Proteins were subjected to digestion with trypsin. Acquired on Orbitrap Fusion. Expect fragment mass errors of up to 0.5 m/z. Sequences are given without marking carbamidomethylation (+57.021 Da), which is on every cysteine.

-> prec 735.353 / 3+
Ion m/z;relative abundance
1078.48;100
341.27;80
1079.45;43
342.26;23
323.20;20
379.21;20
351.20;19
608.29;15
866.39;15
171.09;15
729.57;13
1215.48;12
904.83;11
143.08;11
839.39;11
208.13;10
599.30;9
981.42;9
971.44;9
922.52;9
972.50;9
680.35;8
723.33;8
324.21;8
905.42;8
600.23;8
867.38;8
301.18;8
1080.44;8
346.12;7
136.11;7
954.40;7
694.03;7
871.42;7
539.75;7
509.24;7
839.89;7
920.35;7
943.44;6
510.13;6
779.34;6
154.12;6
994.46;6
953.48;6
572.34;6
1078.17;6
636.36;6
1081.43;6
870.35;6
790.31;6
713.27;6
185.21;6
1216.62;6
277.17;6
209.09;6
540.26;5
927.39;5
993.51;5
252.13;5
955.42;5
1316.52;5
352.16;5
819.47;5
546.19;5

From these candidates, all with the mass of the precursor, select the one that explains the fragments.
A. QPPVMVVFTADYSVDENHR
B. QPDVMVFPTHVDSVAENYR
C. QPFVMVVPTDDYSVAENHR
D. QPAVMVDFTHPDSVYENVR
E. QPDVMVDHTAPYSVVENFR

Selected: D, QPAVMVDFTHPDSVYENVR.

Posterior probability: 99%
Annotated peaks:
136.11,imm. Y
208.13,b2-H2O
379.21,b4-NH3
509.24,b5-H2O
539.75,y9++
599.30,y10-H2O++
608.29,y10++ or b6-H2O
680.35,y5
723.33,b7-H2O or y12-H2O++
729.57,prec-H2O+++
779.34,y6
839.39,y14++
866.39,y7
867.38,y7 isotope
870.35,b8-H2O
871.42,b8-NH3
904.83,y15++
954.40,y16++
971.44,b9-H2O
981.42,y8
1078.48,y9
1079.45,y9 isotope
1215.48,y10
1216.62,y10 isotope
1316.52,y11